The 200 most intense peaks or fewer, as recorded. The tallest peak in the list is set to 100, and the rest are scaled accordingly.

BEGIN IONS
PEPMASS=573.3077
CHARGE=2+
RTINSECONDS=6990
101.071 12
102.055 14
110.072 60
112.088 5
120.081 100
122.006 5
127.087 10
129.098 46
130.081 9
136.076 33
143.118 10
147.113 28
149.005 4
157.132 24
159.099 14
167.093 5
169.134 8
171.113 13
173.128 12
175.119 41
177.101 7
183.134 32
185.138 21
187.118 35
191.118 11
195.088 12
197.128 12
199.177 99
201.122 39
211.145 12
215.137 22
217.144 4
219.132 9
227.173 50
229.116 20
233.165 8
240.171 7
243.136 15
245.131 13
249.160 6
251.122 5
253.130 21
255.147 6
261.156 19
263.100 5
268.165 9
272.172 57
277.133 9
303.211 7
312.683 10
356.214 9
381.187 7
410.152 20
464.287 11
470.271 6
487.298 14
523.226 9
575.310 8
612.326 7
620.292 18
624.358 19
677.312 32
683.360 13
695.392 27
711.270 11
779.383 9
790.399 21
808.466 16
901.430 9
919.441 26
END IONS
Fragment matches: 147.113 (y1 +K), 261.156 (y2 +N), 410.152 (y3 +C[Methylthio]), 620.292 (y5 +PI), 677.312 (y6 +G), 790.399 (y7 +L), 919.441 (y8 +E), 227.173 (b2 +LL), 901.430 (y8-H2O), 268.165 (int(LGP)), 102.055 (E immonium)
Suggested sequence: LLELGPIC[Methylthio]NK 0.99
Mods: methylthio (MMTS) blocking on C8
Elemental formula: C50H88N12O14S2
Explained intensity: 19%
Bonds covered: 7 of 9
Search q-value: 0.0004
Precursor neutral mass: 1144.601 Da

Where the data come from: Source organism: Gallus gallus. Recorded for this sample: strain: specific-pathogen-free White Leghorn; material: spleen; time: 4 days post-infection. Protein digestion was performed with trypsin. What were the spectra measured on? Q Exactive.